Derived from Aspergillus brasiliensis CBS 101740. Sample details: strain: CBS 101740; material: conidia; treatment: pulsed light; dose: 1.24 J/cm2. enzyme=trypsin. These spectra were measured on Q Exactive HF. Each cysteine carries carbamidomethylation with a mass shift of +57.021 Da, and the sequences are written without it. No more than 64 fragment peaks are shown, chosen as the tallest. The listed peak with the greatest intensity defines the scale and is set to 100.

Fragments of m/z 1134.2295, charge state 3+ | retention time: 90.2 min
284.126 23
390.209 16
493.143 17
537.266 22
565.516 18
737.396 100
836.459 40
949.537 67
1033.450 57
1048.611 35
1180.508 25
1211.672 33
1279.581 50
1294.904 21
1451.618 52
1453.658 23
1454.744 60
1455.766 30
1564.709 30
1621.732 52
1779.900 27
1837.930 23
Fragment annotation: {"390.21": "y3", "537.27": "y4", "737.40": "y6", "836.46": "y7", "949.54": "y8", "1033.45": "b9", "1048.61": "y9", "1180.51": "b10", "1211.67": "y10", "1279.58": "b11", "1451.62": "b13", "1454.74": "y12", "1564.71": "b14", "1621.73": "b15", "1779.90": "y15"}
Match: DDRGPEYSIFVGDLGPEVNEYVLVSLFQSR, 90%
Formula: C153H230N38O50
Precursor mass error: +1.3 ppm
Explained intensity: 81%
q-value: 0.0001
Neutral mass: 3399.667 Da